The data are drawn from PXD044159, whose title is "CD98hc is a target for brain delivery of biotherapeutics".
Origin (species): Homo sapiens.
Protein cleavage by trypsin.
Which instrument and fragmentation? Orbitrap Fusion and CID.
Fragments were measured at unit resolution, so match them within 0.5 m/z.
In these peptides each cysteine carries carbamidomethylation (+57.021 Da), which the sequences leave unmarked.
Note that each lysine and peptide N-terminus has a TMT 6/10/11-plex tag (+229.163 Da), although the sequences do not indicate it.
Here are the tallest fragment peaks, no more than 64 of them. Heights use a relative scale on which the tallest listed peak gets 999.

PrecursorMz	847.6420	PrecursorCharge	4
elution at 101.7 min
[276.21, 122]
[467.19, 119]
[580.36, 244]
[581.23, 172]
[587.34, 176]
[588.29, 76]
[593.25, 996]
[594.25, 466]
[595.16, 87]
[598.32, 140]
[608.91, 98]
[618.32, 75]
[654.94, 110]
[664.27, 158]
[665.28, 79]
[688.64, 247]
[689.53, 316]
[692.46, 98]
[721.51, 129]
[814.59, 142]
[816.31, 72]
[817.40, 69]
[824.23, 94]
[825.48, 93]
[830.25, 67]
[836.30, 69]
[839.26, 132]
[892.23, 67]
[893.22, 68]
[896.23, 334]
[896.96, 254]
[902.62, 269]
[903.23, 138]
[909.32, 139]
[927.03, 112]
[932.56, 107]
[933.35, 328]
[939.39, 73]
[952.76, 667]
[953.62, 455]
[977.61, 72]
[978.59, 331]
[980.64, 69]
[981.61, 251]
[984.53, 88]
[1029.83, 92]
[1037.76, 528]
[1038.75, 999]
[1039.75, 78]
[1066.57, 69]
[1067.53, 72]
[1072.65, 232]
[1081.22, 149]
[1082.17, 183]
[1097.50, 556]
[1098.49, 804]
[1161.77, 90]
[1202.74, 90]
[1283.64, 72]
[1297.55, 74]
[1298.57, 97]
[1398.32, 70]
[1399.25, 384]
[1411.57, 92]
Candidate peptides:
1. ALEVEECRCPPGYIGLSCQDCAPGYTR	99%
Modified residues: only the fixed ones
Error: +1.0 ppm
Explained intensity: 33%
Backbone bonds with an ion: 15 of 26
Source protein: Basement membrane-specific heparan sulfate proteoglycan core protein (HSPG2, P98160)
Position in protein: 1524-1550
Protein's organism: Homo sapiens
Neutral mass: 3386.539 Da
Order taken from the database: L2-E6, C7-R8, C9-P11, G15-L16, P23-Y25, T26-R27
Identified fragments: y2 = 276.21 | y5 = 593.25 | y5+i = 594.25 | b8²⁺ = 608.91 | y6 = 664.27 | y6+i = 665.28 | b12²⁺ = 814.59 | y7 = 824.23 | y21³⁺ = 830.25 | b13²⁺ = 896.23 | y16²⁺ = 909.32 | y8 = 939.39 | b14²⁺ = 952.76 | y26³⁺ = 1029.83 | b16²⁺ = 1037.76 | y9 = 1067.53 | b17²⁺ = 1081.22 | y11-NH3 = 1297.55 | b22²⁺ = 1398.32